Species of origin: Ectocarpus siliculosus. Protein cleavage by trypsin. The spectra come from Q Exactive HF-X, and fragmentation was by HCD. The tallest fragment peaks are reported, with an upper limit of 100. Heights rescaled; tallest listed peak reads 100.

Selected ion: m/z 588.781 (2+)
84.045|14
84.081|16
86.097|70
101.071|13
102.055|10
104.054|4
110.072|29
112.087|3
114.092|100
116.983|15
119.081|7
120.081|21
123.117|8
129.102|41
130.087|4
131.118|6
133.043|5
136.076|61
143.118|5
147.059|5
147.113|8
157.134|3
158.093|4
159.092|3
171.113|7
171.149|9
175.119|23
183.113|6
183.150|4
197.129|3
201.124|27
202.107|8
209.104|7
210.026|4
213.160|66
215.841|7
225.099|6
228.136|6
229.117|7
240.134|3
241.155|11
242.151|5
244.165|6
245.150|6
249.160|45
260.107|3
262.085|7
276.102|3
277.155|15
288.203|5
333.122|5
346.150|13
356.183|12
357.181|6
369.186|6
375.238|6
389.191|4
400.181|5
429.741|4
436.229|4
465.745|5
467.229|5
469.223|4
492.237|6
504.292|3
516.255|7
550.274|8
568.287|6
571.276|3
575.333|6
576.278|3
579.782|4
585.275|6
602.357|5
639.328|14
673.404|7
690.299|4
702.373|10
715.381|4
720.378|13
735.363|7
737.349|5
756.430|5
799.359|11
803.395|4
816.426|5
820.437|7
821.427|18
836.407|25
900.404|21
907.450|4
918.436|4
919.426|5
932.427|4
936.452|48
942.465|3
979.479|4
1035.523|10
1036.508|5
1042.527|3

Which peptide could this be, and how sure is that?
{"YLTC[Carbamidomethyl]AVM[Oxidation]FR": "99%"}

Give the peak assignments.
* 86.097 = L/I immonium
* 104.054 = M immonium
* 112.087 = R-NH3 immonium
* 120.081 = F immonium
* 133.043 = C(cam) immonium
* 136.076 = Y immonium
* 158.093 = y_1-NH3
* 175.119 = y_1
* 249.160 = a_2
* 277.155 = b_2
* 333.122 = int(TC[Carbamidomethyl]A)
* 400.181 = y_6 2+
* 469.223 = y_3
* 504.292 = y_4-CH4SO
* 568.287 = y_4
* 575.333 = y_5-CH4SO
* 639.328 = y_5
* 735.363 = y_6-CH4SO
* 799.359 = y_6
* 836.407 = y_7-CH4SO
* 900.404 = y_7

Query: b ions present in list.
b2.

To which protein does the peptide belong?
Tubulin beta chain (TUB, D7FNQ3), residues 337 to 345.

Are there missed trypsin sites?
None.